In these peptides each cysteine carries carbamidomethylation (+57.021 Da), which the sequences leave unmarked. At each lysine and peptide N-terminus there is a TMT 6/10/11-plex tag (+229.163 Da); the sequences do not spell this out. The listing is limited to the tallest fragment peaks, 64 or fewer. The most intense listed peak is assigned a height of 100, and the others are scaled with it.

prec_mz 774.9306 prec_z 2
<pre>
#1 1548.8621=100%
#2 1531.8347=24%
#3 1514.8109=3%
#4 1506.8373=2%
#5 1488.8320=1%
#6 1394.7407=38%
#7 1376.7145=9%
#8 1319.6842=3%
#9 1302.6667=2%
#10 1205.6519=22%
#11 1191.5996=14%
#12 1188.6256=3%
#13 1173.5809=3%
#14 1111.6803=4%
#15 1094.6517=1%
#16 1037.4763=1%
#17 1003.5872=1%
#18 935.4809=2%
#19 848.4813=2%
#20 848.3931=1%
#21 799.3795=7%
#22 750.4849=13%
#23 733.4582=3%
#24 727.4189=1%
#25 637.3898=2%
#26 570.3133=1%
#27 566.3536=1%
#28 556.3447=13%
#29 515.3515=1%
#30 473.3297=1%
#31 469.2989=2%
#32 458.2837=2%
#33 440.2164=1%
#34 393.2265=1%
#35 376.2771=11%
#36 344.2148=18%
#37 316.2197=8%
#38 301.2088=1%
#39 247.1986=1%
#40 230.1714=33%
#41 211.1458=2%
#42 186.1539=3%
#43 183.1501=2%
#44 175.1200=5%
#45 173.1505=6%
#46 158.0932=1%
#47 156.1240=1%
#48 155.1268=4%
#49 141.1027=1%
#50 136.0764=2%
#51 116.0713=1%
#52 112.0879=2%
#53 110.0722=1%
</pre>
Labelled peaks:
mz,ion
376.2771,y1 +K
750.4849,y4 +AFR
1205.6519,y8
344.2148,b1 +N
570.3133,b3 +PE
799.3795,b5 +ND
1173.5809,b8 +AFR
515.3515,y2-NH3
733.4582,y4-NH3
848.4813,y5-NH3
1188.6256,y8-NH3
316.2197,a1
1548.8621,precursor
112.0879,Imm-R-NH3
230.1714,intact tag
Top candidate: NPENDAFRK 98%
Modified residues: only the fixed ones
Elemental formula: C62[13C]8H111N17[15N]2O20
Backbone bonds with an ion: 4 of 8
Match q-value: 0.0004
Measured neutral mass: 1547.847 Da
Stretches of unproven order: P2-E3, N4-D5, A6-R8

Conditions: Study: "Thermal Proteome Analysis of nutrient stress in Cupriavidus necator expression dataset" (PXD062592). Sample origin: Cupriavidus necator H16. Sample details: strain: H16; material: cells. Digestion of the proteins employed trypsin. Acquired on Q Exactive. These are deconvoluted peaks, so an ion of higher charge, the precursor included, can appear at its 1+ m/z.